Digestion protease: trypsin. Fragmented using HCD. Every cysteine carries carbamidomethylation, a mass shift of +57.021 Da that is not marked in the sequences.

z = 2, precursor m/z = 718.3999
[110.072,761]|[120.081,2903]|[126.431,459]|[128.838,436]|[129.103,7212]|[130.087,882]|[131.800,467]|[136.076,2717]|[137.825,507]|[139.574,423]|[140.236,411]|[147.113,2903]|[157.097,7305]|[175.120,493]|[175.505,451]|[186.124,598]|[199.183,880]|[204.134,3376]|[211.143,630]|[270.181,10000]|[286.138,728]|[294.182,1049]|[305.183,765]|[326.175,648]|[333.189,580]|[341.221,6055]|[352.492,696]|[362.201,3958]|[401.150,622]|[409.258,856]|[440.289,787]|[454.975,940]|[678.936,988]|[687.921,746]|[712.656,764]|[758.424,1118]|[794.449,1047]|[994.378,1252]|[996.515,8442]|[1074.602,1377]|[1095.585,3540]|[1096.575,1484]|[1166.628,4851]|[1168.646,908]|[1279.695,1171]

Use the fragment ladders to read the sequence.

Precursor: m/z 718.3999; charge: 2+; neutral mass: 1434.785 Da.

Starting from water plus a proton (19.018), the y series reads from the C-terminus:
y1 147.113: +128.095 = K
y2 204.134: +57.021 = G
y3 305.183: +101.049 = T
y4 362.201: +57.018 = G
y? 794.449: +432.248 = an unresolved gap
y? 996.515: +202.066 = a gap that may be A + M, or D + S (this step gives no order)
y? 1095.585: +99.070 = V
y? 1166.628: +71.043 = A
y? 1279.695: +113.067 = L/I
Last y ion to whole peptide (MH+): 156.10 = a gap that may be R, or G + V (this step gives no order)

Starting from a proton (1.007), the b series reads from the N-terminus:
b? 157.097: +156.090 = a gap that may be R, or G + V (this step gives no order)
b? 270.181: +113.084 = L/I
b? 341.221: +71.040 = A
b? 440.289: +99.068 = V
b? 1074.602: +634.313 = an unresolved gap

So far the sequence reads [156.090 Da]LAV[202.066 Da][432.248 Da]GTGK, with masses in place of the unread parts. L is written for L/I.

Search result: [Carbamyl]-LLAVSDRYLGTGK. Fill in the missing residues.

[Carbamyl]-L accounts for the 156.090 gap (calc. 156.090).
SD accounts for the 202.066 gap (calc. 202.059).
RYL accounts for the 432.248 gap (calc. 432.249).
The whole peptide comes to 1434.783 Da, against 1434.785 measured.

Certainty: high, 99%
Labelled peaks: 270.181 is b2, 996.515 is y9, 157.097 is b1, 129.103 is a1, 341.221 is b3, 1166.628 is y11, 362.201 is y4, 1095.585 is y10, 204.134 is y2, 147.113 is y1, 136.076 is immonium Y, 1074.602 is b9, 1279.695 is y12, 794.449 is y7, 130.087 is y1-NH3, 440.289 is b4, 305.183 is y3, 186.124 is y2-H2O